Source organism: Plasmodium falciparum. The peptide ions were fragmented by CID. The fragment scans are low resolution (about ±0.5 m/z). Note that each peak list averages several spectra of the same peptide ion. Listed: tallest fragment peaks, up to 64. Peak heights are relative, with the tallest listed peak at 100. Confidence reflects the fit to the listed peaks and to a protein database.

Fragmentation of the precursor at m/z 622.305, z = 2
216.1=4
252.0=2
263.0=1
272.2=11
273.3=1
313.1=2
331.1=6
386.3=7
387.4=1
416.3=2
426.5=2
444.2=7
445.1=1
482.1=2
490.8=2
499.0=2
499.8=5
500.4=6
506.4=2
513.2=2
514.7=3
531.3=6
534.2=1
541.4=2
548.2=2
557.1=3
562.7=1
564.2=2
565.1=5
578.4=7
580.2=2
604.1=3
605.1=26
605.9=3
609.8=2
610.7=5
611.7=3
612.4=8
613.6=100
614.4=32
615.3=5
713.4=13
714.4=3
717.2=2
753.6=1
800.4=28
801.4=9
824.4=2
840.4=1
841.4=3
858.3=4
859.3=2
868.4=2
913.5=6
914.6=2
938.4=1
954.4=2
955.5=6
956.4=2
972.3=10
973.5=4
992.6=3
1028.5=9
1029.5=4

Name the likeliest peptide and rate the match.
NTDLSVNNNPR
Certainty: 99%

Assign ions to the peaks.
216.1	b2
272.2	y2
331.1	b3
386.3	y3
387.4	y3 13C
444.2	b4
445.1	b4 13C
513.2	b5-H2O
531.3	b5
612.4	b6-H2O
613.6	precursor-H2O++
614.4	y5
615.3	y5 13C
713.4	y6
714.4	y6 13C
800.4	y7
801.4	y7 13C
841.4	b8-NH3
858.3	b8
859.3	b8 13C
913.5	y8
914.6	y8 13C
954.4	b9-H2O
955.5	b9-NH3
956.4	b9-NH3 13C
972.3	b9
973.5	b9 13C
1028.5	y9
1029.5	y9 13C

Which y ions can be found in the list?
y2, y3, y5, y6, y7, y8 and y9.

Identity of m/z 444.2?
m/z 444.2 is b4: the first 4 residues (NTDL), charge 1+.

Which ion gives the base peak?
The peak at m/z 613.6 belongs to precursor-H2O++, i.e. the whole peptide after loss of water.